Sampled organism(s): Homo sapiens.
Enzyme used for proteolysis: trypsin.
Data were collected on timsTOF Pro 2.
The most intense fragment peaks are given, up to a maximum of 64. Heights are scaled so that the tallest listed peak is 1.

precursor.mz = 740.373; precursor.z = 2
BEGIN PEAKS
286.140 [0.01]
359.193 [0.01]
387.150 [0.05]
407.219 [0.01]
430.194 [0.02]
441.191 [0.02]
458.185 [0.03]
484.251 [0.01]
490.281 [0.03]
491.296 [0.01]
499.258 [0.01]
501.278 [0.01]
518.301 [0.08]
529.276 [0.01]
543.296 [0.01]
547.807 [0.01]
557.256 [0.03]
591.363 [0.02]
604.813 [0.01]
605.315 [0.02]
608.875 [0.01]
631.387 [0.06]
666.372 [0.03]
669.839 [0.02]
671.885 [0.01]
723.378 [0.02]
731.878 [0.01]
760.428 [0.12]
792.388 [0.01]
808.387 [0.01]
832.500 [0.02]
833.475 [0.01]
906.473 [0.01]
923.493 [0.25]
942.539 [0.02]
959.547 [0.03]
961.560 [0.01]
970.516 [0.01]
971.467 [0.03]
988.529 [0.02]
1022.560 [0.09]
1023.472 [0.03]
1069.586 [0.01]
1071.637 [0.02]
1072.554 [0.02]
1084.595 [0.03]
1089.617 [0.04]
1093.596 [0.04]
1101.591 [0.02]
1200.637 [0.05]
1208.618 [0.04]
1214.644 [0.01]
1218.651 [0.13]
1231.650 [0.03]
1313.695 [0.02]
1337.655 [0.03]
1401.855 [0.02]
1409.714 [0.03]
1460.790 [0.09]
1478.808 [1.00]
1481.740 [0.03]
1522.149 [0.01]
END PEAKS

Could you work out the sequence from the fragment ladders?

Charge 2+ and m/z 740.373 put the neutral mass of the precursor at 1478.731 Da.

We read the y series from the C-terminus, starting from water plus a proton (19.018):
y ion 518.301: +499.283 = a gap (residues unknown)
y ion 631.387: +113.086 = L/I
y ion 760.428: +129.041 = E
y ion 923.493: +163.065 = Y
y ion 1022.560: +99.067 = V
y ion 1093.596: +71.036 = A
y ion 1208.618: +115.022 = D
y ion 1337.655: +129.037 = E
The gap from the last y ion to the whole peptide (MH+) is 142.08, which corresponds to maybe A + A

From a start of one proton (1.007), the b ions read from the N-terminal end:
b ion 387.150: +386.143 = a gap (residues unknown)
b ion 458.185: +71.035 = A
b ion 557.256: +99.071 = V

These steps get as far as (142.08 Da)EDAVYEL(499.283 Da), leaving the gaps open. L is written for L/I.

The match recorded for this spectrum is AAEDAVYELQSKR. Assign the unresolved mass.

142.08 = AA (calculated 142.074)
499.283 = QSKR (calculated 499.287)
The peptide's calculated mass is 1478.737 Da.

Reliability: secure, 99%
Fragment matches:
* 286.140 = internal-DAV
* 387.150 = b4
* 430.194 = a5
* 458.185 = b5
* 501.278 = y4-NH3
* 518.301 = y4
* 557.256 = b6
* 604.813 = y10²⁺
* 631.387 = y5
* 760.428 = y6
* 906.473 = y7-NH3
* 923.493 = y7
* 1022.560 = y8
* 1093.596 = y9
* 1208.618 = y10
* 1337.655 = y11